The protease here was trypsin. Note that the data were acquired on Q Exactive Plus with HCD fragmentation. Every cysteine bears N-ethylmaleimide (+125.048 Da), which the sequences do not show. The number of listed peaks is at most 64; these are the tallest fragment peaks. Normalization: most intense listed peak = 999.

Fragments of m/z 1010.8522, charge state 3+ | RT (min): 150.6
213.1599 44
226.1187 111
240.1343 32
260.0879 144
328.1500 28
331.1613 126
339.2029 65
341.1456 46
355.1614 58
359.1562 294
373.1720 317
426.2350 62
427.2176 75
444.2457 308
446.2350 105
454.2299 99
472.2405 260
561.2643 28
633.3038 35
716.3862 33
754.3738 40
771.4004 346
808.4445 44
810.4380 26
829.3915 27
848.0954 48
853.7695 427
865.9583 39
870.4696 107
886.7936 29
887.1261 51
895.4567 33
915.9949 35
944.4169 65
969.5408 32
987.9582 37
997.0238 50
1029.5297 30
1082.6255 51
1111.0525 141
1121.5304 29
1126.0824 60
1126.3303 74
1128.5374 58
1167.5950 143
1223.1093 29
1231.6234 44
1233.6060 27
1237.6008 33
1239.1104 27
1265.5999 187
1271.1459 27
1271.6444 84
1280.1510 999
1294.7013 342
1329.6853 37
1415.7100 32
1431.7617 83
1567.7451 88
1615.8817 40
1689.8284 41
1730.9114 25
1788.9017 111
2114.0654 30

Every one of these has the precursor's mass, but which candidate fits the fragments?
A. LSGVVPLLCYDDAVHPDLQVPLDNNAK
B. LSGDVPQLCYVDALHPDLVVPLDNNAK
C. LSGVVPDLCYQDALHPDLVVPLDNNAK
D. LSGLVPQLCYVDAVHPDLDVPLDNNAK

Option B, LSGDVPQLCYVDALHPDLVVPLDNNAK. A count of matched b and y ions gives 5 for A, 23 for B, 14 for C and 5 for D.

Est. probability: 99%
Peak labels: 446.2350: y4, 561.2643: y5 +D, 771.4004: y7 +PL, 870.4696: y8 +V, 969.5408: y9 +V, 1082.6255: y10 +L, 1294.7013: y12 +PD, 1431.7617: y13 +H, 716.3862: y13++, 1615.8817: y15 +AL, 808.4445: y15++, 1730.9114: y16 +D, 865.9583: y16++, 997.0238: y18++ +YV, 1111.0525: y19++ +C, 1167.5950: y20++ +L, 1231.6234: y21++ +Q, 1280.1510: y22++ +P, 1329.6853: y23++ +V, 1415.7100: y25++ +GD, 373.1720: b4, 472.2405: b5 +V, 810.4380: b8 +PQL, 754.3738: y7-NH3, 1223.1093: y21-NH3++, 1271.1459: y22-H2O++, 1271.6444: y22-NH3++, 240.1343: b3-H2O, 355.1614: b4-H2O, 454.2299: b5-H2O, 444.2457: a5, 213.1599: int LV, 226.1187: int PQ, 260.0879: int SGD, 339.2029: int PQL, 359.1562: int SGDV, 829.3915: int PQLCYV